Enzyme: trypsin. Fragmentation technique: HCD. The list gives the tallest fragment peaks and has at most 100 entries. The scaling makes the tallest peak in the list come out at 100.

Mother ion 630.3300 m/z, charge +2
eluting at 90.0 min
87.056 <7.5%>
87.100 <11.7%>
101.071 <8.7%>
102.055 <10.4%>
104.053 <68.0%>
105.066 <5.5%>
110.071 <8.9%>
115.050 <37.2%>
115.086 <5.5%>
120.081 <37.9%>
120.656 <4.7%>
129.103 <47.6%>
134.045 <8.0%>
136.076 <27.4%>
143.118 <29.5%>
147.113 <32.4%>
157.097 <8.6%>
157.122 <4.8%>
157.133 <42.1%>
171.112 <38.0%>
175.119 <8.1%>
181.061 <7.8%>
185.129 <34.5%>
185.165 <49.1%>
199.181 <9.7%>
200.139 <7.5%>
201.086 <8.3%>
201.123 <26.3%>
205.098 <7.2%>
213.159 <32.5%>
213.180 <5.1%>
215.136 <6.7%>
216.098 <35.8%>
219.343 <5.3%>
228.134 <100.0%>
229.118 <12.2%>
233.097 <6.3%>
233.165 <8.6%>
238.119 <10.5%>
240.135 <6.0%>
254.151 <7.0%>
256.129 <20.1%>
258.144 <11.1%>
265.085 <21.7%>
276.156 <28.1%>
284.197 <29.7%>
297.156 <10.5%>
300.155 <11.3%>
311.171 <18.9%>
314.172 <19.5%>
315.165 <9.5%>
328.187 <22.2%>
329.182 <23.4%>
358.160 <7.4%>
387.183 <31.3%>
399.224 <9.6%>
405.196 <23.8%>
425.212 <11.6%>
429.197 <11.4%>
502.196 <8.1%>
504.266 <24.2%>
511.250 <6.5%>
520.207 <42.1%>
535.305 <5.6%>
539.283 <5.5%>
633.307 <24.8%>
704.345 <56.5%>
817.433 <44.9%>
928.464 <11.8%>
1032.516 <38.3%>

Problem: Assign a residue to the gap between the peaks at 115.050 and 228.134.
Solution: A difference of 113.084 is observed; it matches leucine or isoleucine (L/I), residue mass 113.084.

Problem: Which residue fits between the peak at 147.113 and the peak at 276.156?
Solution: The peaks are 129.043 apart, matching glutamate (E) with residue mass 129.043.

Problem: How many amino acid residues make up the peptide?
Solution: 11 residues.

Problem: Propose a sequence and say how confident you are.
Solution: [Carbamyl]-ALSQLAEVEEK (secure, 99%)

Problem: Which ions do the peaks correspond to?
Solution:
| m/z | ion |
|---|---|
| 87.056 | a1 |
| 101.071 | Imm-Q |
| 102.055 | Imm-E |
| 115.050 | b1 |
| 129.103 | y1-H2O |
| 147.113 | y1 |
| 200.139 | a2 |
| 228.134 | b2 |
| 258.144 | y2-H2O |
| 276.156 | y2 |
| 297.156 | b3-H2O |
| 300.155 | internal AEV |
| 311.171 | internal LSQ-H2O |
| 314.172 | internal LAE |
| 315.165 | b3 |
| 329.182 | internal LSQ |
| 358.160 | internal EVE |
| 387.183 | y3-H2O |
| 405.196 | y3 |
| 425.212 | b4-H2O |
| 429.197 | internal AEVE |
| 504.266 | y4 |
| 539.283 | b5-NH3 |
| 633.307 | y5 |
| 704.345 | y6 |
| 817.433 | y7 |
| 928.464 | y8-NH3 |
| 1032.516 | y9 |

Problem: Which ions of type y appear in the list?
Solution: y1, y2, y3, y4, y5, y6, y7 and y9.